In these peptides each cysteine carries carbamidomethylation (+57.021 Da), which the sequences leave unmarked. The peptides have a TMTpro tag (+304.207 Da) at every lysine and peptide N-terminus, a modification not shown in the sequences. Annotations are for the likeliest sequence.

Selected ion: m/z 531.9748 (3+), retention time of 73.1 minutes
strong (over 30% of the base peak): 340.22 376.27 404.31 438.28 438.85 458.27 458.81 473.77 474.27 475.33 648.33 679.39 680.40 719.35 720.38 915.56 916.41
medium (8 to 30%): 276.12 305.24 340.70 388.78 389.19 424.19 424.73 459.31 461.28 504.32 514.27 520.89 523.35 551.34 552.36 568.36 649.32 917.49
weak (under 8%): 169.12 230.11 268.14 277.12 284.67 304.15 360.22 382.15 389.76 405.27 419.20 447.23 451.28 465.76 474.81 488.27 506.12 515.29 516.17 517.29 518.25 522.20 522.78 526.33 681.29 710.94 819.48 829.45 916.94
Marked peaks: 648.33 -> y5, 719.35 -> y6, 360.22 -> y6++, 915.56 -> y8, 458.27 -> y8++, 404.31 -> b1, 551.34 -> b2, 276.12 -> b2++, 679.39 -> b3, 388.78 -> b4++, 438.28 -> b5++, 473.77 -> b6++, 419.20 -> y3-H2O, 517.29 -> y4-NH3, 376.27 -> a1, 523.35 -> a2, 405.27 -> b1 M+1, 552.36 -> b2 M+1, 680.40 -> b3 M+1
Match: VFQPVANPYVR
Probability: 80%
Competing matches: something unlisted, probability 20%

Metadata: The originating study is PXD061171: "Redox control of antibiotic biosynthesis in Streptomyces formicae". The sample originates from Streptomyces formicae. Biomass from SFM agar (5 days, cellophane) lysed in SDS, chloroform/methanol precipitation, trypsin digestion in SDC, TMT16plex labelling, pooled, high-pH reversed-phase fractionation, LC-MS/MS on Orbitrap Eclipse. Sample conditions: material: whole-cell biomass; medium: SFM agar; time: 5 days growth. Peptides were produced with trypsin as the protease. Spectra from Orbitrap Eclipse, fragmentation method CID. Low-resolution MS/MS; allow 0.5 m/z on fragment masses.